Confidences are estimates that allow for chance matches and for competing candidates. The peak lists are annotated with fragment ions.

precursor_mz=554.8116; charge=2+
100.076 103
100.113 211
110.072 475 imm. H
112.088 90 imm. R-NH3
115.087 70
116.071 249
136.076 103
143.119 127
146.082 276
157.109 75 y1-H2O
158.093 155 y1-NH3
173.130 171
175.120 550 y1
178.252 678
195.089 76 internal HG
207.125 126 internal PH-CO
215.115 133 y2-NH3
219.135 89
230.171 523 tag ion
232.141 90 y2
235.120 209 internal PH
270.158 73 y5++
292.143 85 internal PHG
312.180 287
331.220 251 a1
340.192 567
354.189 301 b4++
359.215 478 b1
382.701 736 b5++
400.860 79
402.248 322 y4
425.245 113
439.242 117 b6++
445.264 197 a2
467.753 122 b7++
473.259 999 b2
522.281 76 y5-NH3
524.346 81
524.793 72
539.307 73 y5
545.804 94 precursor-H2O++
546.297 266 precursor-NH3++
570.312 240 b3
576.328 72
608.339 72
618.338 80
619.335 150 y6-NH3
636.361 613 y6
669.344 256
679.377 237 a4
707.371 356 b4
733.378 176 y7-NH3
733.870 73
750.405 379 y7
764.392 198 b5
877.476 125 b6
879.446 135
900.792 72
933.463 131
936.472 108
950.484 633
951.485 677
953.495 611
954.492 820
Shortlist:
#1 (tmt)-ENPHGLGR (confidence 99%)
Mods: a TMT 6/10/11-plex tag on the N-terminus
Molecular formula: C44[13C]4H78N15[15N]O14
Precursor mass error: +8.9 ppm
Bonds covered: 7 of 7
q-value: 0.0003
From protein: Bifunctional protein GlmU (glmU, B8FY55)
Position in protein: 133-140
Measured neutral mass: 1107.609 Da
Residues the ladder does not order: none

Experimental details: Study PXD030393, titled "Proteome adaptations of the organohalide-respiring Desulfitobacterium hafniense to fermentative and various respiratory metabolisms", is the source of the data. The sample comes from Desulfitobacterium hafniense DCB-2. Conditions of this sample: strain: DCB-2; material: cells; extract: OFF-Gel peptide fraction; fraction: 10. Protease used: trypsin. The instrument was Orbitrap Fusion Lumos, and the fragmentation method was HCD.